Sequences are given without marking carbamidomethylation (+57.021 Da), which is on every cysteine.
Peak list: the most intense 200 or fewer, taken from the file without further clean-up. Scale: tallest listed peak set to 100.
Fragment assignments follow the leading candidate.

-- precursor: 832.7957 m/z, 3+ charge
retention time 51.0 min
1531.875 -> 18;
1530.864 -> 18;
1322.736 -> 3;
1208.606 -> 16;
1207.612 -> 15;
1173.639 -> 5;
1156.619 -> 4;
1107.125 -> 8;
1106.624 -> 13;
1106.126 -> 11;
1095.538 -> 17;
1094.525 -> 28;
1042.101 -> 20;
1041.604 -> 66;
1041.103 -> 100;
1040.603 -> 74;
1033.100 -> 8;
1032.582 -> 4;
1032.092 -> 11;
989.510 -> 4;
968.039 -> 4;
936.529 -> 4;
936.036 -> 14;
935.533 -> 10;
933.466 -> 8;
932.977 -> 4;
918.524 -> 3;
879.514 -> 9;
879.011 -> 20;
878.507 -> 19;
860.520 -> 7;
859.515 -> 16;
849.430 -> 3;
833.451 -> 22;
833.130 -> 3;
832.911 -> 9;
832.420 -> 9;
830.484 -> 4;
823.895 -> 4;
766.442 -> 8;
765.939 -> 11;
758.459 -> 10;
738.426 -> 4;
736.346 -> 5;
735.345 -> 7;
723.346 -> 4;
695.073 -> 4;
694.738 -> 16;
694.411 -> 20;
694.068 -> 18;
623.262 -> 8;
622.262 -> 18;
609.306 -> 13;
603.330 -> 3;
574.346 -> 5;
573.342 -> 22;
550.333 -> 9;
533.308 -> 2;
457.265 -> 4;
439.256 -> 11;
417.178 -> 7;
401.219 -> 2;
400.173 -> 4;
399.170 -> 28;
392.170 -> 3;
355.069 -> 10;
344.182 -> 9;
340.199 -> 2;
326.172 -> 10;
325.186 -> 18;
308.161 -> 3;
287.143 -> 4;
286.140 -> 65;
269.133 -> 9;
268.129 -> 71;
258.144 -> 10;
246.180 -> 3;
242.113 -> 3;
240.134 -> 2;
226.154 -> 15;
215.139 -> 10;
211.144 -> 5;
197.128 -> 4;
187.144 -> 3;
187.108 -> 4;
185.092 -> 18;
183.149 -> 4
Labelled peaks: 246.180 y2 | 573.342 y5 | 758.459 y7 | 1530.864 y14 | 765.939 y14²⁺ | 878.507 y16²⁺ | 935.533 y17²⁺ | 1040.603 y19²⁺ | 1106.126 y20²⁺ | 185.092 b2 | 286.140 b3 | 417.178 b4 | 1032.092 y19-NH3²⁺ | 268.129 b3-H2O | 399.170 b4-H2O | 609.306 b6-H2O | 723.346 b7-H2O | 258.144 a3 | 183.149 PI-CO internal | 187.144 LT-CO internal | 197.128 PV internal | 211.144 PI internal | 215.139 LT internal | 226.154 PK internal | 325.186 PIN internal | 340.199 NPK internal | 550.333 PINPK internal | 269.133 b3-H2O iso1 | 287.143 b3 iso1 | 400.173 b4-H2O iso1 | 574.346 y5 iso1 | 766.442 y14²⁺ iso1 | 879.011 y16²⁺ iso1 | 879.514 y16²⁺ iso2 | 936.036 y17²⁺ iso1 | 1041.103 y19²⁺ iso1 | 1041.604 y19²⁺ iso2 | 1042.101 y19²⁺ iso3 | 1106.624 y20²⁺ iso1 | 1107.125 y20²⁺ iso2 | 1531.875 y14 iso1
Putative peptide: [+42.0106]-AATMPINPKPFLNSLTGKPVMVK, probable
Modified residues: acetylation on the N-terminus; Theoretical neutral mass: 2495.3644 Da; Mass error: +0.3 ppm; Share of listed intensity explained: 67%; Stretches of unproven order: A1-A2, P5-I6, P8-K9, P10-T16, G17-K18, P19-M21, V22-K23

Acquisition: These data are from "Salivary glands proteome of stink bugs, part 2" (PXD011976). Source species: Nezara viridula. Recorded for this sample: material: salivary glands; sex and stage: mature female; extract: soluble protein extract, trypsin digest. Enzymatic digestion was performed using trypsin. Recorded on Q Exactive Plus.